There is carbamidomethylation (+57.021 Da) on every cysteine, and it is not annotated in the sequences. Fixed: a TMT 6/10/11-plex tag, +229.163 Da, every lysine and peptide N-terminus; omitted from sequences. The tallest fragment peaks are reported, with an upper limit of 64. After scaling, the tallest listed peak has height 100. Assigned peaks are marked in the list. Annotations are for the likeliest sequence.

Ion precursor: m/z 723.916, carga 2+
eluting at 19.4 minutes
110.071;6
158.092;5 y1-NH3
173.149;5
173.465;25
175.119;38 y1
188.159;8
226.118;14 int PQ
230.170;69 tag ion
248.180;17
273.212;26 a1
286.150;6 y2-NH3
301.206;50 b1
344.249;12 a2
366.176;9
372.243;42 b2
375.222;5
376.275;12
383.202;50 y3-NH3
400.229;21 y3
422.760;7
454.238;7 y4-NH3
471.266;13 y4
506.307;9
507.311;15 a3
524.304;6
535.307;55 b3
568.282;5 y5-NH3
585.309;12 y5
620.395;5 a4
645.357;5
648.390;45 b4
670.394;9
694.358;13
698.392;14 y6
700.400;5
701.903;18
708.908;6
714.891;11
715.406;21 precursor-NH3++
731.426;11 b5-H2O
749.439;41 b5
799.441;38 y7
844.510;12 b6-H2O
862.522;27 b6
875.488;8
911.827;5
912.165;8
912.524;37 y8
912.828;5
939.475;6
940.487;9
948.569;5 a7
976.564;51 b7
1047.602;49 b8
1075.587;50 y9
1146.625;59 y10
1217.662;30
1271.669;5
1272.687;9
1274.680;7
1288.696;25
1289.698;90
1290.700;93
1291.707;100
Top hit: AAYITLNAPQR, confident, 99%
Mods: only the fixed ones | Monoisotopic mass: 1445.8194 Da | Intensity explained: 61% | Bonds covered: 9 of 10 | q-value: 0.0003 | Neutral mass: 1445.817 Da

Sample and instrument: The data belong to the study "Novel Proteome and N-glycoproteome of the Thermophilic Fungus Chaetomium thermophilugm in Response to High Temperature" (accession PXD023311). Organism(s): Thermochaetoides thermophila. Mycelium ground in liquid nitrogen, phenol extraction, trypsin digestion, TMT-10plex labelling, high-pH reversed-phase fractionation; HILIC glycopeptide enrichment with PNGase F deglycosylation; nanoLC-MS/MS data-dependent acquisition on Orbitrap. Recorded for this sample: strain: CGMCC 3.17990; material: mycelium; medium: CCM medium; time: 3 days growth; temperature: 30, 50 and 55 °C mixed in one TMT set; fraction: 11. Protease for the digest: trypsin. Note that the data were acquired on Q Exactive Plus with HCD fragmentation.